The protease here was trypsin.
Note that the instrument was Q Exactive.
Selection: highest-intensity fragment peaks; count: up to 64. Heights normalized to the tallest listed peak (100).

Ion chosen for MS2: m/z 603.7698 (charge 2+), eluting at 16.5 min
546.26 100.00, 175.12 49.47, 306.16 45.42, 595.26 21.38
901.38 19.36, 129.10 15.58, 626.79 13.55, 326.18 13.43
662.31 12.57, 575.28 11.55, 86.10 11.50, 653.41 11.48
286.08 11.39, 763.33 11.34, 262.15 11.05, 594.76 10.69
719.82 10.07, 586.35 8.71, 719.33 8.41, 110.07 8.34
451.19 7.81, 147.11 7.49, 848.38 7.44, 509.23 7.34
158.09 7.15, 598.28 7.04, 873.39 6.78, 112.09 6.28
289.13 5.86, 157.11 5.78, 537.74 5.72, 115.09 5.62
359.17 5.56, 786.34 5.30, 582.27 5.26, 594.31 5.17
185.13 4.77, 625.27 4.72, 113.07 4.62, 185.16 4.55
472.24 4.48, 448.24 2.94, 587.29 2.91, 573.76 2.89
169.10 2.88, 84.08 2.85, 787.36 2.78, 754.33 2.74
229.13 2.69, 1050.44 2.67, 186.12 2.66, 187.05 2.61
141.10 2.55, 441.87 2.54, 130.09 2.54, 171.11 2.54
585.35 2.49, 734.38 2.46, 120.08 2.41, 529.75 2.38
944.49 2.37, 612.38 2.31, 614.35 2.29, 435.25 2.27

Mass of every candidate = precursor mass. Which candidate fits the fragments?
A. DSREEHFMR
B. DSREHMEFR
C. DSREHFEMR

C, i.e. DSREHFEMR.

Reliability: 99%
Ions assigned:
175.12: y1 +R
306.16: y2 +M
582.27: y4 +FE
719.33: y5 +H
848.38: y6 +E
546.26: y8²⁺ +SR
359.17: b3 +DSR
625.27: b5 +EH
901.38: b7 +FE
451.19: b7²⁺
157.11: y1-H2O
158.09: y1-NH3
289.13: y2-NH3
537.74: y8-NH3²⁺
754.33: b6-H2O
873.39: a7
594.76: precursor-H2O²⁺
595.26: precursor-NH3²⁺
110.07: Imm-H
112.09: Imm-R-NH3
120.08: Imm-F